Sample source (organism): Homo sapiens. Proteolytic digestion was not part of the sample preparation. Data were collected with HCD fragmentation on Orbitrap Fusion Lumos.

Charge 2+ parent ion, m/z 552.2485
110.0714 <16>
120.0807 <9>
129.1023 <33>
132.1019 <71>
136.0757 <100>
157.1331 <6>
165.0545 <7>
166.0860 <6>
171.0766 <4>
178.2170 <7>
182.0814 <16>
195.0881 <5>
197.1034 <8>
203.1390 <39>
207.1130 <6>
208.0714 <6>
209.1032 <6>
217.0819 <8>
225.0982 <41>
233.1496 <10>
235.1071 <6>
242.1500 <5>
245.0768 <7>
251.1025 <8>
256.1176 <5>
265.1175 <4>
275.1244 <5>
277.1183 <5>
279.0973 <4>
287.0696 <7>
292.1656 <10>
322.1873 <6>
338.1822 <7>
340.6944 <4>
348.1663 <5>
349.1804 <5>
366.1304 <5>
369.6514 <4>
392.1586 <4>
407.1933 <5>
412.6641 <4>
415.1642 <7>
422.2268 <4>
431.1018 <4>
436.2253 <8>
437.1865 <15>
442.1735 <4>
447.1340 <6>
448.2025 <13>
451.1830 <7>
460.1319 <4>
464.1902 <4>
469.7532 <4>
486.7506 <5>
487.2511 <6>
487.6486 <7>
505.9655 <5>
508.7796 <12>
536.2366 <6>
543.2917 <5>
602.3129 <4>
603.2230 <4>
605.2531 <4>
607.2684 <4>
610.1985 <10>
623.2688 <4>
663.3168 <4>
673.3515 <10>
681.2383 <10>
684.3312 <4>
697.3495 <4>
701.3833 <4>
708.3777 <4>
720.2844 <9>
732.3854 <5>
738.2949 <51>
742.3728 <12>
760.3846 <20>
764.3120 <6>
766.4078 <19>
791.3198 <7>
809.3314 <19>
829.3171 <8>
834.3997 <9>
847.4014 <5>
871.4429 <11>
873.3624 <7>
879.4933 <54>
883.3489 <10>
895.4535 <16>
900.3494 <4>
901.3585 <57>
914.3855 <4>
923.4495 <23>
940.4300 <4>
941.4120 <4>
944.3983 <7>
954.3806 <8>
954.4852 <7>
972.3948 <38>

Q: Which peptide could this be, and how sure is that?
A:
* YKDESDYAL (99%)

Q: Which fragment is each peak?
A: y1 132.1019; Imm-Y 136.0757; y2 203.1390; b2 292.1656; int. SDY 366.1304; b6^2 369.6514; b3 407.1933; b7-H2O^2 442.1735; int. DESD 447.1340; b7^2 451.1830; b4 536.2366; b5-H2O 605.2531; b5 623.2688; b6-H2O 720.2844; b6 738.2949; a7 873.3624; b7-H2O 883.3489; b7 901.3585; y8 940.4300; a8 944.3983; b8-H2O 954.3806; b8 972.3948

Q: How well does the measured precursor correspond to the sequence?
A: The mass error is +0.5 ppm, as the calculated m/z is 552.2482.